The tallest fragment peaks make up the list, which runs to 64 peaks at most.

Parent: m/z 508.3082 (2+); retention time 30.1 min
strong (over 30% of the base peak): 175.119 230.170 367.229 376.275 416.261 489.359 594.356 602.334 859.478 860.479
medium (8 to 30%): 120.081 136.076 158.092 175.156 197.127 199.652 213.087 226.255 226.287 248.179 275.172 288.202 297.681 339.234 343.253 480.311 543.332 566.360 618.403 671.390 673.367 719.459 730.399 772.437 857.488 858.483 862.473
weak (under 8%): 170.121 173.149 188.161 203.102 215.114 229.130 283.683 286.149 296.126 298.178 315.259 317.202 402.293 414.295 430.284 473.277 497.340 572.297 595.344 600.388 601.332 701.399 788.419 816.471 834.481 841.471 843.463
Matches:
1) (tmt)-LAEQLGR	95%
Formula: C41[13C]4H79N12[15N]O13
Calculated monoisotopic mass: 1014.6025 Da
Precursor error: -0.6 ppm
Share of listed intensity explained: 28%
Backbone bonds with an ion: 5 of 6
Species: Homo sapiens
Order not shown by the fragments: L5-G6
Peak identities: 158.092: y1-NH3, 175.119: y1, 215.114: y2-NH3, 230.170: tag ion, 315.259: a1, 343.253: b1, 414.295: b2, 473.277: y4, 543.332: b3, 602.334: y5, 671.390: b4, 673.367: y6

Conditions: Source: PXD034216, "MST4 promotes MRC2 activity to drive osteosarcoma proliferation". Sample origin: Homo sapiens. Sample details: strain: SaOS-2; material: osteosarcoma cells; tmt mix: MST4 overexpression and empty vector control, three replicates each. Digested with trypsin. Mass spectrometer Orbitrap Fusion, fragmentation HCD.